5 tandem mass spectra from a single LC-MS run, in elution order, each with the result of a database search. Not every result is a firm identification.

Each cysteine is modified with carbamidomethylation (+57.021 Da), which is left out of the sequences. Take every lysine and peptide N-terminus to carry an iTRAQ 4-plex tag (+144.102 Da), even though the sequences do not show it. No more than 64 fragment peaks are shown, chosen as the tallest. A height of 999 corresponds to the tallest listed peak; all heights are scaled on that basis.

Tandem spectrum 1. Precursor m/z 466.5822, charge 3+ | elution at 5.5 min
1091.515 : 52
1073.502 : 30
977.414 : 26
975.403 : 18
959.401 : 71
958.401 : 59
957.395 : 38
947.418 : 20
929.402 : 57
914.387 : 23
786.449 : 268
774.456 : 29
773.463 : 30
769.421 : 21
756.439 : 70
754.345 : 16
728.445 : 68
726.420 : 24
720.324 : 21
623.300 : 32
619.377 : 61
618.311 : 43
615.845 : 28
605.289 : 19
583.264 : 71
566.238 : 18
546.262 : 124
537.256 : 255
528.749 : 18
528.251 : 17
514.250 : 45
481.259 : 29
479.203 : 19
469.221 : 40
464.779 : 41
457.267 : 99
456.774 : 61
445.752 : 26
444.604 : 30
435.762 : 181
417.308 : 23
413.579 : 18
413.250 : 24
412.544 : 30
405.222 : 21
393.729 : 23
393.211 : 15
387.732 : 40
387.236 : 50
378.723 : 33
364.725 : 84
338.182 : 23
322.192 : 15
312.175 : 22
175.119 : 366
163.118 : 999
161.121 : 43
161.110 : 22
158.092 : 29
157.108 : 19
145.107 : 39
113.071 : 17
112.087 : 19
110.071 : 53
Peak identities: none
Likeliest peptide: no peptide assigned

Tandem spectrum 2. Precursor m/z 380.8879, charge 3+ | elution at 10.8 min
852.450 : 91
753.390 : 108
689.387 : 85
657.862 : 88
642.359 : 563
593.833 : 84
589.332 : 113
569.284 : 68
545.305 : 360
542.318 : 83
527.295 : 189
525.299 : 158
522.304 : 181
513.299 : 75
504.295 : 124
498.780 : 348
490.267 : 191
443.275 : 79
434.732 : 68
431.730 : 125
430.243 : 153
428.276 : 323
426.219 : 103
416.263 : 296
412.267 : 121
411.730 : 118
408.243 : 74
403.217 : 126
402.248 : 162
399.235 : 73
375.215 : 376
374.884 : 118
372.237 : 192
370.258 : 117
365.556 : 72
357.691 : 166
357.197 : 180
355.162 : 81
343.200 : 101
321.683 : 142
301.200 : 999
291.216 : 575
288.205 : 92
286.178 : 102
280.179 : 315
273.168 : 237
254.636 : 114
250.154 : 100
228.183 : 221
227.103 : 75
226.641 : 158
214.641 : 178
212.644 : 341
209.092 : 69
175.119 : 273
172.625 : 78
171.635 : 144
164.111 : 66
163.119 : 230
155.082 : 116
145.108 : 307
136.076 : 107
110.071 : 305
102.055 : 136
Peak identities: none
Likeliest peptide: no peptide assigned

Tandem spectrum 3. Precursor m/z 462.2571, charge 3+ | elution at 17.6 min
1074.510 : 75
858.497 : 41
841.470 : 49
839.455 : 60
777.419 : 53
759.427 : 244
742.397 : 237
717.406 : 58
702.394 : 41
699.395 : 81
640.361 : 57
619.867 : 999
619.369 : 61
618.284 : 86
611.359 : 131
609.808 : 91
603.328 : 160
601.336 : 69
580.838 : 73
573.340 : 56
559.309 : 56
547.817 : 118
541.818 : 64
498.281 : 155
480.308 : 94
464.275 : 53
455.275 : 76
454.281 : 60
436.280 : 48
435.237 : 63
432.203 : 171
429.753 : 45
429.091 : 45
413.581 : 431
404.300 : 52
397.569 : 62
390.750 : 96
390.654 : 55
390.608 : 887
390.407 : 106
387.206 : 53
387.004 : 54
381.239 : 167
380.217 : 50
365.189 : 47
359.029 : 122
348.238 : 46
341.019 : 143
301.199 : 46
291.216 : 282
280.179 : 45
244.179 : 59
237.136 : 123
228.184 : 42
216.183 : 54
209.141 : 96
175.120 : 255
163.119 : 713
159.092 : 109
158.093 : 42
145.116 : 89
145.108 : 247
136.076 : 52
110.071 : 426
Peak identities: none
Likeliest peptide: unknown

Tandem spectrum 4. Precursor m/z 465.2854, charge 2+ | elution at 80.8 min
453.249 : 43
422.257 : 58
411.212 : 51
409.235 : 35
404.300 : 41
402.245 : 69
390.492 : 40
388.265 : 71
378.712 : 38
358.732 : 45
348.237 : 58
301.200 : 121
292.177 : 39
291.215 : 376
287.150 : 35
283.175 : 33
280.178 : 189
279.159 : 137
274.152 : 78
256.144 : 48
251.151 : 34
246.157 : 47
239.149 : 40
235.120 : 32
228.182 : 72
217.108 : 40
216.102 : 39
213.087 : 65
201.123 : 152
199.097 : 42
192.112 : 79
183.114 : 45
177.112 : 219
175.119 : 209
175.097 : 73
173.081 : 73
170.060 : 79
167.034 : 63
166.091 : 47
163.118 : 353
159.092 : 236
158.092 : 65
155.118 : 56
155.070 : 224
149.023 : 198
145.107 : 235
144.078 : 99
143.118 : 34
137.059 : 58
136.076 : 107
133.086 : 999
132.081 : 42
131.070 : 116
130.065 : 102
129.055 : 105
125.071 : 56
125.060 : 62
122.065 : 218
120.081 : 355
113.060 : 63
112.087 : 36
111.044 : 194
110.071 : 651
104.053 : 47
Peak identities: none
Likeliest peptide: no reliable match

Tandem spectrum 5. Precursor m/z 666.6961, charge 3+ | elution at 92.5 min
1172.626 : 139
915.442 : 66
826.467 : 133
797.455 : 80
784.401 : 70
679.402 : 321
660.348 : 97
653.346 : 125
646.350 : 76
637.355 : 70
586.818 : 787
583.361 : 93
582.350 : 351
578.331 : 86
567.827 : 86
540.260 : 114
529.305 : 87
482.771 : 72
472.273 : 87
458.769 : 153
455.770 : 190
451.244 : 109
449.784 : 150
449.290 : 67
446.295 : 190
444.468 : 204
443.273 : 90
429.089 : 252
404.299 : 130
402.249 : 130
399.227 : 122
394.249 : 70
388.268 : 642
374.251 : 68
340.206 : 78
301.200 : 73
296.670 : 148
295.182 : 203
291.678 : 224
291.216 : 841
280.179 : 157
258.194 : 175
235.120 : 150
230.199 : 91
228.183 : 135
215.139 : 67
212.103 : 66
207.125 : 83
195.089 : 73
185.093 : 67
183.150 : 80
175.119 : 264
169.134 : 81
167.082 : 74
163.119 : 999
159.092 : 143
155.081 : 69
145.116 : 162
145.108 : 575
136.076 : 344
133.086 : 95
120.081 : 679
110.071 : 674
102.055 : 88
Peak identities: none
Likeliest peptide: unknown

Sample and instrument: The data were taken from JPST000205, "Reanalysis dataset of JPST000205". Species of origin: Homo sapiens. Quantitative proteomics comparing a metastatic clone of the colorectal cancer cell line HCT116 with its non-metastatic parent clone. Samples were iTRAQ 4-plex labelled (metastatic: 116/117. iTRAQ 4-plex labelled peptides from HCT116 clones, SCX fractionation, reversed-phase LC-MS/MS on LTQ Orbitrap Velos with HCD (and CID) fragmentation. The sample: strain: HCT116; material: cells; health: colorectal cancer; itraq mix: metastatic clone (116, 117) vs non-metastatic parent clone (114, 115). Proteins were subjected to digestion with trypsin. Instrument for these spectra: LTQ Orbitrap Velos.